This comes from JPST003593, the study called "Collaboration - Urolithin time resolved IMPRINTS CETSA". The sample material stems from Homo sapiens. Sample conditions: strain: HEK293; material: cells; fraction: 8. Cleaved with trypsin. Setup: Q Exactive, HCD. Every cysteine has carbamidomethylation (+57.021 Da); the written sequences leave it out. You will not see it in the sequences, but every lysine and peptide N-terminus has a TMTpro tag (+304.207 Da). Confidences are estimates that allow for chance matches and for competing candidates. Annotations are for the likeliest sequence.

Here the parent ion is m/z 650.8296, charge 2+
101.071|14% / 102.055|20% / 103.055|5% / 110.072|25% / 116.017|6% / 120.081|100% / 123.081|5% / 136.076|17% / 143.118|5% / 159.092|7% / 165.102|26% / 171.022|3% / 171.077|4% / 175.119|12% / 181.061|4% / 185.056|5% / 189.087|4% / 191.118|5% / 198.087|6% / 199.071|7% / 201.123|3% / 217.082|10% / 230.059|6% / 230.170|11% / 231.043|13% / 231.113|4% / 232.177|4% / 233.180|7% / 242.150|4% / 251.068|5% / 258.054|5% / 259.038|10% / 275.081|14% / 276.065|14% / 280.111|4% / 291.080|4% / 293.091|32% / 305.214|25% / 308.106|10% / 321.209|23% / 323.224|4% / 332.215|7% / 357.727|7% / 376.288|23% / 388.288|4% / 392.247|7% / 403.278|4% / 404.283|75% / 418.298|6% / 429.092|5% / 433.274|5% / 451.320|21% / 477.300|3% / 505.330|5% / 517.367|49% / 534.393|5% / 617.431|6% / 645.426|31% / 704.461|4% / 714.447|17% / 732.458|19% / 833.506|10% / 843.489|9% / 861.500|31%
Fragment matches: y2 (293.09); b1 (404.28); b2 (517.37); b3 (645.43); b4 (732.46); b5 (861.50); y2-H2O (275.08); y2-NH3 (276.07); b4-H2O (714.45); b5-H2O (843.49); a1 (376.29); a3 (617.43); a4 (704.46); a5 (833.51); SE-CO internal (189.09); SE-H2O internal (199.07); SE internal (217.08); LQ internal (242.15); FC-CO internal (280.11); FC internal (308.11); Imm-Q (101.07); Imm-E (102.06); Imm-F (120.08); tag ion (305.21)
ID: VLQSEFCN (very strong, 98%)
Modifications: only the fixed ones | Chemical formula: C50[13C]7H90N12[15N]2O18S | Theoretical neutral mass: 1299.6454 Da | Share of listed intensity explained: 63% | From protein: Protein lin-7 homolog C (LIN7C, Q9NUP9) | Protein positions: 41-48 | Species: Homo sapiens | Observed mass: 1299.645 Da | Peptide ends: one end was not made by the enzyme | Residues the ladder does not order: C7-N8